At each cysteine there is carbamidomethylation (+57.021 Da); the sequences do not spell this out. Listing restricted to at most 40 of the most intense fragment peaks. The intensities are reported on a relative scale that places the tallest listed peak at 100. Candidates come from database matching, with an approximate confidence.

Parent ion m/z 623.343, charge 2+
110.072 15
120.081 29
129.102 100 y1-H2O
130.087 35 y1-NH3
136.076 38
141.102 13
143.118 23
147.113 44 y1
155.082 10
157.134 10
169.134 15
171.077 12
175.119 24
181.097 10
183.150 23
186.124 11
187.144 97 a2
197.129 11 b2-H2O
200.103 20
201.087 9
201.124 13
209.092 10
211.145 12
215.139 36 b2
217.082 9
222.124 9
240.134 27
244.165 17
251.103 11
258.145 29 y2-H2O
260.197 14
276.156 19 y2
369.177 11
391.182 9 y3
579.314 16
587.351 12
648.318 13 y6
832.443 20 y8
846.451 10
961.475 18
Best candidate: TLAQALSAVDEK
Confidence: 0.99
PTMs: none; Calculated monoisotopic mass: 1244.6612 Da; Explained intensity: 48%; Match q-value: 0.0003; Protein match: Coiled-coil domain-containing protein 171 (Ccdc171, E9Q1U1); Protein's organism: Mus musculus; Precursor neutral mass: 1244.671 Da; Residues the ladder does not order: T1-L2, A3-Q4, A5-L6, S7-V9

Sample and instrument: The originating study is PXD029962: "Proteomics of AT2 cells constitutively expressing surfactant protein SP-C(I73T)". Sample origin: Mus musculus. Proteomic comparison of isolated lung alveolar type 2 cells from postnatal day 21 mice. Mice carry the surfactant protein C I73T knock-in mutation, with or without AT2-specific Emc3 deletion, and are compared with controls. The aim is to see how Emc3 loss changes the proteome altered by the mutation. Sample details: strain: C57BL/6J; material: isolated lung alveolar type 2 cells; genotype: Sftpc I73T knock-in (I73T/CreERT). Proteins were digested with trypsin. Spectra were recorded on Q Exactive HF using HCD fragmentation.